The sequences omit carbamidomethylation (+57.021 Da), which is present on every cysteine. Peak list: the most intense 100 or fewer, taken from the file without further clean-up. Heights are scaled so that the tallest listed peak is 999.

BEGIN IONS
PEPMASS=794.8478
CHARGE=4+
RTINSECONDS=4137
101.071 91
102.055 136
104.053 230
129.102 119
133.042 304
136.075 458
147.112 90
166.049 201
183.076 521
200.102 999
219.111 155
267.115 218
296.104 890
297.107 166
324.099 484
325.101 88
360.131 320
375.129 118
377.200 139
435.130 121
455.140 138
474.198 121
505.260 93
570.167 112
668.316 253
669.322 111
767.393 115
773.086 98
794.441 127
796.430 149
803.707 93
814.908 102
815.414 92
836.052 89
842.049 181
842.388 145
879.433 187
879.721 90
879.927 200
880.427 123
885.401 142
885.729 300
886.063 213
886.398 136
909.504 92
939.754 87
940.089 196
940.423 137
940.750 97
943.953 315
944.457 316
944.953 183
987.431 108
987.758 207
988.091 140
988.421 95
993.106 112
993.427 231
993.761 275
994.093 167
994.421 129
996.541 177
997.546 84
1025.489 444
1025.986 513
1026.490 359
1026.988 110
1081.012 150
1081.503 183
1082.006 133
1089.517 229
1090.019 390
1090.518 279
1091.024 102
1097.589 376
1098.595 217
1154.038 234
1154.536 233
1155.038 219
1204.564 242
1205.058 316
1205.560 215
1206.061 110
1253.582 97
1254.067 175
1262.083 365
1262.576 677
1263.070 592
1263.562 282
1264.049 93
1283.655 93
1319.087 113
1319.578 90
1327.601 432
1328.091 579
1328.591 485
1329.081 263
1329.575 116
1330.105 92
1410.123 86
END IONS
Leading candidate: AQCYMDTEQYEEAVRDYEKVYQTEK
Estimated confidence: 99%
Modified residues: only the fixed ones
Elemental formula: C136H202N34O50S2
Theoretical neutral mass: 3175.3750 Da
Precursor mass error: -4.1 ppm
Matched intensity: 77%
Backbone bonds with an ion: 16 of 24
Precursor neutral mass: 3175.362 Da
Peak identities: {"101.07": "imm Q", "102.06": "imm E", "104.05": "imm M", "129.10": "y1-H2O", "133.04": "imm C(cam)", "136.08": "imm Y", "147.11": "y1", "183.08": "b2-NH3", "200.10": "b2", "296.10": "int. CY-CO", "297.11": "int. CY-CO 13C", "324.10": "int. CY", "325.10": "int. CY 13C", "360.13": "b3", "377.20": "y3", "455.14": "int. CYM", "505.26": "y4", "570.17": "int. CYMD", "668.32": "y5", "669.32": "y5 13C", "767.39": "y6", "814.91": "y13++", "815.41": "y13++ 13C", "879.43": "y14++", "879.93": "y14++ 13C", "880.43": "y14++ 13C2", "885.40": "y21+++", "885.73": "y21+++ 13C", "886.06": "y21+++ 13C2", "886.40": "y21+++ 13C3", "939.75": "y22+++", "940.09": "y22+++ 13C", "940.42": "y22+++ 13C2", "940.75": "y22+++ 13C3", "943.95": "y15++", "944.46": "y15++ 13C", "944.95": "y15++ 13C2", "993.11": "y23+++", "1025.49": "y16++", "1025.99": "y16++ 13C", "1026.49": "y16++ 13C2", "1026.99": "y16++ 13C3", "1081.01": "y17-NH3++", "1089.52": "y17++", "1090.02": "y17++ 13C", "1090.52": "y17++ 13C2", "1091.02": "y17++ 13C3", "1154.04": "y18++", "1154.54": "y18++ 13C", "1155.04": "y18++ 13C2", "1204.56": "y19++", "1205.06": "y19++ 13C", "1205.56": "y19++ 13C2", "1206.06": "y19++ 13C3", "1253.58": "y20-NH3++", "1262.08": "y20++", "1262.58": "y20++ 13C", "1263.07": "y20++ 13C2", "1263.56": "y20++ 13C3", "1319.09": "y21-NH3++", "1319.58": "y21-NH3++ 13C", "1327.60": "y21++", "1328.09": "y21++ 13C", "1328.59": "y21++ 13C2", "1329.08": "y21++ 13C3"}

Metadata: organism=Homo sapiens. Recorded for this sample: extract: whole proteome; method: triplex SILAC (light/medium/heavy), basic reversed-phase fractionation, Q Exactive; silac mix: light lenalidomide 1 uM, medium lenalidomide 10 uM, heavy DMSO; fraction: 22. Protease used: trypsin. Method used for fragmentation: HCD.